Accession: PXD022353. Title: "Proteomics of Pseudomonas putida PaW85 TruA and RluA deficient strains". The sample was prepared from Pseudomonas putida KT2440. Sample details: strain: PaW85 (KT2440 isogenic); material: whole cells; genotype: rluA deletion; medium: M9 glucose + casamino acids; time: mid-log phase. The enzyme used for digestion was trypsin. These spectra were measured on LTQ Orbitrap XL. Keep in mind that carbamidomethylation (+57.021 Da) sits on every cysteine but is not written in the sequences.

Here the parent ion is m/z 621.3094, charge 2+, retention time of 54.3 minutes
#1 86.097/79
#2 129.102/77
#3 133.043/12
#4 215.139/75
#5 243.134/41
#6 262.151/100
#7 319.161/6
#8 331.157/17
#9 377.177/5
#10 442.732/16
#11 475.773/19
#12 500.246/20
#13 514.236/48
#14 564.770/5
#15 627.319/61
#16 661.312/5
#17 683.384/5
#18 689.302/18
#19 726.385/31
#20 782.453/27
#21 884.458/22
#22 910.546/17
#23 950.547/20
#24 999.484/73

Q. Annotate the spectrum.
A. 262.151 -> y2, 377.177 -> y3, 514.236 -> y4, 627.319 -> y5, 726.385 -> y6, 884.458 -> y8, 442.732 -> y8(2+), 999.484 -> y9, 500.246 -> y9(2+), 564.770 -> y10(2+), 243.134 -> b2, 215.139 -> a2, 86.097 -> imm(L/I)

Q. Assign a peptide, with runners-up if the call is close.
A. LEDGTVLHDSR [confident]

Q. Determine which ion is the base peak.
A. Assignment for m/z 262.151: y2, i.e. the last 2 residues (SR), charge 1+.

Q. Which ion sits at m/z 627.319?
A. The ion at m/z 627.319 is y5, corresponding to the last 5 residues (LHDSR), charge 1+.

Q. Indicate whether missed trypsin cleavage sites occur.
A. There are none.

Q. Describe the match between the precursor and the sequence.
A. -0.4 ppm, based on a calculated m/z of 621.3097.